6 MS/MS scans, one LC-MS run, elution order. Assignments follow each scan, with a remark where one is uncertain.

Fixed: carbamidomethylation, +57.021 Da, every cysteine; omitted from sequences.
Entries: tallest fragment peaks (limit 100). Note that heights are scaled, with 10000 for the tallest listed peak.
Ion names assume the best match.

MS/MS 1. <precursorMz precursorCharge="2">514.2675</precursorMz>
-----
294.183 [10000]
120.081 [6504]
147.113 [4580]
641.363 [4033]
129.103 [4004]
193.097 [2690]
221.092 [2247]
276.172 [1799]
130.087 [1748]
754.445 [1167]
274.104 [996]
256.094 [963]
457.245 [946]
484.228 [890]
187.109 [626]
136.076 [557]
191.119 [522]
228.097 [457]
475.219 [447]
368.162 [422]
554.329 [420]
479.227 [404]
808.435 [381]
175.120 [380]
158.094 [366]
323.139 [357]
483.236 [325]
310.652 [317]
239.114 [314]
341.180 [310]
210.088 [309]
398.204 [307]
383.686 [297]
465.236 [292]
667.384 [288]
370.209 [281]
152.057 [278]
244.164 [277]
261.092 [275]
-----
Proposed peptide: no confident match
Measured neutral mass: 1026.520 Da

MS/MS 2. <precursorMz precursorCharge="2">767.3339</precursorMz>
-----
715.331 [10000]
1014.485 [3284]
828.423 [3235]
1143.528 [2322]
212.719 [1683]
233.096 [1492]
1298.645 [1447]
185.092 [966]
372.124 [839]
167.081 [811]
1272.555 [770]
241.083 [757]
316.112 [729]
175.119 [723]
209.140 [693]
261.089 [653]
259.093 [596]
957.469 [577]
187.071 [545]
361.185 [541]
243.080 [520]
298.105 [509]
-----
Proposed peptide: none found
Measured neutral mass: 1532.653 Da

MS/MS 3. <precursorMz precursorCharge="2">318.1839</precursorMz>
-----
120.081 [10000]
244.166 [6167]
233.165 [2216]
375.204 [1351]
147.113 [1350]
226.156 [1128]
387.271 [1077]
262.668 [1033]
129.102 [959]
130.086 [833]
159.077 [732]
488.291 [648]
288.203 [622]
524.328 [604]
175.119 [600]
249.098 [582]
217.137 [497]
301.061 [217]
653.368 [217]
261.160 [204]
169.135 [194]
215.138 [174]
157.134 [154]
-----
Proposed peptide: no confident match
Measured neutral mass: 634.353 Da

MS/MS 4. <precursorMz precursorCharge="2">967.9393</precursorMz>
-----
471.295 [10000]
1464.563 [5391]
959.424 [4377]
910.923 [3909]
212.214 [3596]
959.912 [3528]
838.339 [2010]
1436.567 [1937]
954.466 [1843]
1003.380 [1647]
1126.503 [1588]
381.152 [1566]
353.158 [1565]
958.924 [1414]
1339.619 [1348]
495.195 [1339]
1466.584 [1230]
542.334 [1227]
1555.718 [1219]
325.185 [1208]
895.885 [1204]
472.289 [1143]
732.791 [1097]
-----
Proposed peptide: unknown
Measured neutral mass: 1933.864 Da

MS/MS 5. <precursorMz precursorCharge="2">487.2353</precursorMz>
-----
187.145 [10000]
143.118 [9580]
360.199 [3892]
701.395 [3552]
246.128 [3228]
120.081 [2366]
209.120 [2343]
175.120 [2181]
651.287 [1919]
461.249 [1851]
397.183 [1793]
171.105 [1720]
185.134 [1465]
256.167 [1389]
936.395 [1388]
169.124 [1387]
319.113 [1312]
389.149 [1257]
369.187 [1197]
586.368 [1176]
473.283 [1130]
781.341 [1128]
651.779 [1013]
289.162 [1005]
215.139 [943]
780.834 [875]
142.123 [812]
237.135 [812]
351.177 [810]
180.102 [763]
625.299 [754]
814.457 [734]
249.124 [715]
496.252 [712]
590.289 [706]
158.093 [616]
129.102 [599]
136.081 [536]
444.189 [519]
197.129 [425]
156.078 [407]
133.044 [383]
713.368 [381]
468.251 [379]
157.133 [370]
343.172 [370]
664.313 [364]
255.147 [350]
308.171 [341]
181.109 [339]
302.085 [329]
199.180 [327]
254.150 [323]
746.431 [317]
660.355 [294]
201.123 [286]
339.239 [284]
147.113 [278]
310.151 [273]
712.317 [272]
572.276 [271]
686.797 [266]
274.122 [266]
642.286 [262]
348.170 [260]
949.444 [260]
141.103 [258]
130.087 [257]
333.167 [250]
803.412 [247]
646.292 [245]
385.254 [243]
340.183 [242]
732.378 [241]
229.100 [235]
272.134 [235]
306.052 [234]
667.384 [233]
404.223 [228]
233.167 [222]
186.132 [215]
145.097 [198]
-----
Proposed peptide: no reliable match
Measured neutral mass: 972.456 Da

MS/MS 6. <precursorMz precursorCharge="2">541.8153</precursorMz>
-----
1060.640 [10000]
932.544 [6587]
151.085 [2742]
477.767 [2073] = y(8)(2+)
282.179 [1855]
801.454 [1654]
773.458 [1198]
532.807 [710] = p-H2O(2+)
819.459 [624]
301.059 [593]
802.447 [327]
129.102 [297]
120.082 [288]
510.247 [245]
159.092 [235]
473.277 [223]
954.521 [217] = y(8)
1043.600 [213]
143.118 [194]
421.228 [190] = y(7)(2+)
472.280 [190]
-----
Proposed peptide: KLNRTASHR - 0.65
Measured neutral mass: 1081.616 Da

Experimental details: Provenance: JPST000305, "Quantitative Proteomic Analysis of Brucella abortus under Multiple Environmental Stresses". The sample was prepared from Brucella abortus. Sample details: strain: 104-M; material: cells. The peptides result from digestion with trypsin. Source instrument: Q Exactive.